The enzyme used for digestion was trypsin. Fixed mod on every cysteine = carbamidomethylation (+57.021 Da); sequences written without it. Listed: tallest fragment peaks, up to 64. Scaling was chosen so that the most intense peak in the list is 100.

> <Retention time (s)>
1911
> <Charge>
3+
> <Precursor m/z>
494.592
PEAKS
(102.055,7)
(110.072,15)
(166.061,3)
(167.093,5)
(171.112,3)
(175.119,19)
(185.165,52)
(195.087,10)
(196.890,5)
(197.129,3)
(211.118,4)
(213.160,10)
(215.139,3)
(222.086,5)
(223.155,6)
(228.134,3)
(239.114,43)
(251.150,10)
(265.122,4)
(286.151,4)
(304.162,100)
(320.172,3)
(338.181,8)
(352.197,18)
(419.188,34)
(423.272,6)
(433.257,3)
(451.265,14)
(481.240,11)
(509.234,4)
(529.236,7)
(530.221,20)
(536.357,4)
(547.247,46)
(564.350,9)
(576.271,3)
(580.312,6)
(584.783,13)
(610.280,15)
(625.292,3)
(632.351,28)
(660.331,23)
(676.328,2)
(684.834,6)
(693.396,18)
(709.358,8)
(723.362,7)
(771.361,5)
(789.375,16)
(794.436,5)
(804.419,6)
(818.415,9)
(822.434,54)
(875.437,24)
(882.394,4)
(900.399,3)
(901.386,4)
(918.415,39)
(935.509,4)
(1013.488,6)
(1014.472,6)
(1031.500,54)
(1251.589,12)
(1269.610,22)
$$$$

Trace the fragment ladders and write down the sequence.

The precursor appears at m/z 494.592 with charge 3+; its neutral mass is 1480.754 Da.

y series, C-terminal residue first, counted from water plus a proton (19.018):
y1 175.119: +156.101 = R
y2 304.162: +129.043 = E
y3 419.188: +115.026 = D
y4 547.247: +128.059 = Q
y5 660.331: +113.084 = L/I
y6 789.375: +129.044 = E
y7 918.415: +129.040 = E
y8 1031.500: +113.085 = L/I
y10 1269.610: +238.110 = a gap that fits H + T (order open)
Between the last y ion and the whole peptide (MH+): 212.15 = a gap that fits L/I + V (order open)

Starting from a proton (1.007), the b series reads from the N-terminus:
b2 213.160: +212.153 = a gap that fits L/I + V (order open)
b4 451.265: +238.105 = a gap that fits H + T (order open)
b5 564.350: +113.085 = L/I
b6 693.396: +129.046 = E
b7 822.434: +129.038 = E

Putting the steps together: (212.153 Da)(238.105 Da)LEELQDER. This is not a full sequence. L is written for L/I.

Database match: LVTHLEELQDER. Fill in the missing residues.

212.153 = LV (calculated 212.152)
238.105 = TH (calculated 238.107)
Peptide mass: 1480.752 Da (calculated).

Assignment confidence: near certain
Assignments:
102.055,imm. E
110.072,imm. H
175.119,y1
185.165,a2
211.118,internal-TH-CO
213.160,b2
223.155,internal-HL-CO
239.114,internal-TH
251.150,internal-HL
265.122,y4-H2O²⁺
286.151,y2-H2O
304.162,y2
320.172,internal-VTH-H2O
338.181,internal-VTH
352.197,internal-THL
419.188,y3
423.272,a4
433.257,b4-H2O
451.265,b4
481.240,internal-THLE
509.234,internal-HLEE
529.236,y4-H2O
530.221,y4-NH3
536.357,a5
547.247,y4
564.350,b5
576.271,y9-NH3²⁺
584.783,y9²⁺
660.331,y5
676.328,y11-NH3²⁺
684.834,y11²⁺
693.396,b6
771.361,y6-H2O
789.375,y6
794.436,a7
804.419,b7-H2O
822.434,b7
900.399,y7-H2O
901.386,y7-NH3
918.415,y7
1013.488,y8-H2O
1014.472,y8-NH3
1031.500,y8
1251.589,y10-H2O
1269.610,y10